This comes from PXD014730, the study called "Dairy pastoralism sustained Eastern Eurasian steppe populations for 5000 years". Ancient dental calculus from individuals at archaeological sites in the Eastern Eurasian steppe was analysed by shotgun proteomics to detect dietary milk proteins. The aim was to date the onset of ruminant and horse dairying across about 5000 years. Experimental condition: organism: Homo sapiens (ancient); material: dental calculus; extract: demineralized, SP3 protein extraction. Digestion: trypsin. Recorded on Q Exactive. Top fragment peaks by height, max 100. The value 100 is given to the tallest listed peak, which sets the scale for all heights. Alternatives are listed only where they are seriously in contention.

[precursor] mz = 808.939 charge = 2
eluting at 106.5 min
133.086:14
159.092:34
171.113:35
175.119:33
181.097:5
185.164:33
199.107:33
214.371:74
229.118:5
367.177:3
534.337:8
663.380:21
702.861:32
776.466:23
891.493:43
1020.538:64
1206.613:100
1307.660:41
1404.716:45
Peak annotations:
y1+: 175.119
y4+: 534.337
y5+: 663.380
y6+: 776.466
y7+: 891.493
y8+: 1020.538
y9+: 1206.613
y10+: 1307.660
y11+: 1404.716
y11++: 702.861
a2+: 185.164
internal-PT-CO: 171.113
internal-PT-H2O: 181.097
internal-PT: 199.107
internal-DL: 229.118
imm W: 159.092
Top candidate: LVPTWEDLEVFLR
Probability correct: 99%
Also possible: none found
Modified residues: none
Chemical formula: C77H117N17O21
Monoisotopic mass: 1615.8610 Da
Matched intensity: 86%
Bonds covered: 9 of 12
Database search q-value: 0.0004
Precursor neutral mass: 1615.863 Da
Residues whose order the peaks leave open: L1-V2, V10-L12